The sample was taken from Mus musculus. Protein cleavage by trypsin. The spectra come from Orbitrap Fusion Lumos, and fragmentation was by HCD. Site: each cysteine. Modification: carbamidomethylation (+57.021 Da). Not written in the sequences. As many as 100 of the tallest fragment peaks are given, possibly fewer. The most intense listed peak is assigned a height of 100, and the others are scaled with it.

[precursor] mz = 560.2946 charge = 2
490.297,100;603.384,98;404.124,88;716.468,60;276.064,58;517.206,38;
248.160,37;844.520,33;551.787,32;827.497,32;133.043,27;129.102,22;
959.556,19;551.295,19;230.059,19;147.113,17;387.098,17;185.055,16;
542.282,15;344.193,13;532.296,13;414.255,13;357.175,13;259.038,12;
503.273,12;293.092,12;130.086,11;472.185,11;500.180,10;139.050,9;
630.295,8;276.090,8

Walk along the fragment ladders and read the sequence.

For precursor m/z 560.2946 and charge 2+: neutral mass 1118.575 Da.

Reading from the C-terminal end, the y series starts at water plus a proton (19.018):
y1 147.113: +128.095 = K
y2 248.160: +101.047 = T
y? 490.297: +242.137 = a gap that fits E + L/I, or K + N (order open)
y? 603.384: +113.087 = L/I
y? 716.468: +113.084 = L/I
y? 844.520: +128.052 = Q
y? 959.556: +115.036 = D
The whole peptide (MH+) lies 160.03 above the last y ion, matching C(+57.02)

The b ions, taken from the N-terminus, build up from a proton (1.007):
b2 276.064: +275.057 = a gap that fits C(+57.02) + D (order open)
b3 404.124: +128.060 = Q
b4 517.206: +113.082 = L/I
b5 630.295: +113.089 = L/I
Mass difference, last b ion to MH+ minus H2O: 471.28 = a gap (residues unknown)

These steps get as far as CDQLL(242.137 Da)TK, leaving the gaps open. Each L may be isoleucine.

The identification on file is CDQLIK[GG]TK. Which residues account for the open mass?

242.137 Da is K[GG], whose residues add up to 242.138.
Whole peptide: calculated 1118.575 Da, measured 1118.575.

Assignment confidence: very high, 99%
Annotation:
129.102	y1-H2O
130.086	y1-NH3
133.043	a1
147.113	y1
248.160	y2
276.064	b2
344.193	K[GG]T internal
357.175	DQL internal
387.098	b3-NH3
404.124	b3
414.255	y6-NH3^2+
490.297	y3
500.180	b4-NH3
517.206	b4
551.295	p-H2O^2+
551.787	p-NH3^2+
603.384	y4
630.295	b5
716.468	y5
827.497	y6-NH3
844.520	y6
959.556	y7